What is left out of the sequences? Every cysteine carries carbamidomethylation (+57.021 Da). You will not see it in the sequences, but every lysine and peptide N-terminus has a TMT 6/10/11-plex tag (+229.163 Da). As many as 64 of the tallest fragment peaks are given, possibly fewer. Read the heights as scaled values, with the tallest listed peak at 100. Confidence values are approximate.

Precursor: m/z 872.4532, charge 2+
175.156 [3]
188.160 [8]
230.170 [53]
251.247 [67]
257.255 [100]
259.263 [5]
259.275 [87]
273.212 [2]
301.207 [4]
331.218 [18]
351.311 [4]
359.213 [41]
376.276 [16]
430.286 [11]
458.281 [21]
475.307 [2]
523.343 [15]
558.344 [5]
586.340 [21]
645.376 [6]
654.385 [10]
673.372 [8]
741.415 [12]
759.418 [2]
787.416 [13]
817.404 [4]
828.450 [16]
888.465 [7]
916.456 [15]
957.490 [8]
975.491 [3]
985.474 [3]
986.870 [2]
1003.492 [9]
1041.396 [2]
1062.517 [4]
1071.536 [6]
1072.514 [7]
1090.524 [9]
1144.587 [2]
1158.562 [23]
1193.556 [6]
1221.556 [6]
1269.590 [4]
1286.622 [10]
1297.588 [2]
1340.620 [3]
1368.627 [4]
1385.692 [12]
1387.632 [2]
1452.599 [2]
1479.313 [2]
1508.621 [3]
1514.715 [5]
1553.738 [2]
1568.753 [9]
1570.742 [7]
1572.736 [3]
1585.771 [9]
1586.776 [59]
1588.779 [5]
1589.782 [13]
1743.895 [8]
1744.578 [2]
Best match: EVQSNESSMFK (confident)
Modified residues: only the fixed ones
Calculated mass: 1742.8915 Da
Mass error: +0.2 ppm
Explained intensity: 48%
Bond coverage: 10 of 10
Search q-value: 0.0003
From protein: Actin-modulator (MGAL_10B092197A, A0A8B6E885)
Taxon: Mytilus galloprovincialis
Precursor neutral mass: 1742.892 Da
Assigned peaks:
175.156 [3] unassigned
188.160 [8] unassigned
230.170 [53] cleaved tag
251.247 [67] unassigned
257.255 [100] unassigned
259.263 [5] unassigned
259.275 [87] unassigned
273.212 [2] unassigned
301.207 [4] unassigned
331.218 [18] a1+
351.311 [4] unassigned
359.213 [41] b1+
376.276 [16] y1+
430.286 [11] a2+
458.281 [21] b2+
475.307 [2] unassigned
523.343 [15] y2+
558.344 [5] a3+
586.340 [21] b3+
645.376 [6] a4+
654.385 [10] y3+
673.372 [8] b4+
741.415 [12] y4+
759.418 [2] a5+
787.416 [13] b5+
817.404 [4] unassigned
828.450 [16] y5+
888.465 [7] a6+
916.456 [15] b6+
957.490 [8] y6+
975.491 [3] a7+
985.474 [3] b7-H2O+
986.870 [2] unassigned
1003.492 [9] b7+
1041.396 [2] unassigned
1062.517 [4] unassigned
1071.536 [6] y7+
1072.514 [7] b8-H2O+
1090.524 [9] b8+
1144.587 [2] unassigned
1158.562 [23] y8+
1193.556 [6] unassigned
1221.556 [6] b9+
1269.590 [4] y9-NH3+
1286.622 [10] y9+
1297.588 [2] unassigned
1340.620 [3] unassigned
1368.627 [4] b10+
1385.692 [12] y10+
1387.632 [2] unassigned
1452.599 [2] unassigned
1479.313 [2] unassigned
1508.621 [3] unassigned
1514.715 [5] unassigned
1553.738 [2] unassigned
1568.753 [9] unassigned
1570.742 [7] unassigned
1572.736 [3] unassigned
1585.771 [9] unassigned
1586.776 [59] unassigned
1588.779 [5] unassigned
1589.782 [13] unassigned
1743.895 [8] p+
1744.578 [2] unassigned

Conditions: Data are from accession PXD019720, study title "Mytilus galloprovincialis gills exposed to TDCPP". Derived from Mytilus galloprovincialis. Sample details: run type: fraction series; material: gills; mixed conditions: control, solvent control (acetone) and TDCPP 10 µg/L at 7 and 28 days; extract: high pH reversed-phase peptide fraction; fraction: fraction 4. The protease here was trypsin. For these measurements the instrument was LTQ Orbitrap Elite.